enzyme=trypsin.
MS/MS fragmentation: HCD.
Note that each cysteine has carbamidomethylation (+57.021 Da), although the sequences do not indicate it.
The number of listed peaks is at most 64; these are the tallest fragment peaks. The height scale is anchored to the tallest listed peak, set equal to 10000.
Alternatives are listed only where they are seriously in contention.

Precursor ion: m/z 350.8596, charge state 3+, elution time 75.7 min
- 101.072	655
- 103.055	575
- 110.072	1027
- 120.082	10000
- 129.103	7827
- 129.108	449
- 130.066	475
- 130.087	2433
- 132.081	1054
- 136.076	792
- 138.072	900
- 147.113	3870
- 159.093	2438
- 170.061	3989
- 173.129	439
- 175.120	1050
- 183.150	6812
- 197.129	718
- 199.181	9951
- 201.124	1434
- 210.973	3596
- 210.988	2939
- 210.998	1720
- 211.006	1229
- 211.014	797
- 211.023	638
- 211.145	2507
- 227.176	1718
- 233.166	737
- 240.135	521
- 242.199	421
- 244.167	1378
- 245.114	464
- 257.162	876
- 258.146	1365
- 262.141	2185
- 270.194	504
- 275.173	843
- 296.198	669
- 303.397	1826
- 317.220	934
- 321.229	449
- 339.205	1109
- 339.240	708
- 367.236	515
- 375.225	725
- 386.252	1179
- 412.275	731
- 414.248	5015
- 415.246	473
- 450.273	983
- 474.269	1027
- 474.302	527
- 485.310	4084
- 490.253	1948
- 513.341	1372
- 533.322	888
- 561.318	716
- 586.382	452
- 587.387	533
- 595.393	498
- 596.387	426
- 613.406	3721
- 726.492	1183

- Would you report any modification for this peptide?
  No modification to report.

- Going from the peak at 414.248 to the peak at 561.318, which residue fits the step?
  The step is 147.070; phenylalanine (F) has residue mass 147.068 and matches it.

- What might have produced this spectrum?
  RLSGFDIDK
Probability correct: 99%
Alternative assignments: none close

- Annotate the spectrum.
  y1+ +K = 147.113, y2+ +D = 262.141, y3+ +I = 375.225, y4+ +D = 490.253, b2+ +RL = 270.194, b4+ +SG = 414.248, b5+ +F = 561.318, y1-H2O+ = 129.103, y1-NH3+ = 130.087, y2-NH3+ = 245.114, a2+ = 242.199, a4+ = 386.252, a5+ = 533.322, internal LSG-H2O = 240.135, internal LSG = 258.146, imm(F) = 120.082

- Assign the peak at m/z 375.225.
  The identity of the m/z 375.225 peak is y3+: the last 3 residues (IDK), charge 1+.

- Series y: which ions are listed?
  y1, y2, y3 and y4.

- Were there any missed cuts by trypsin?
  Uncut after R1; total 1.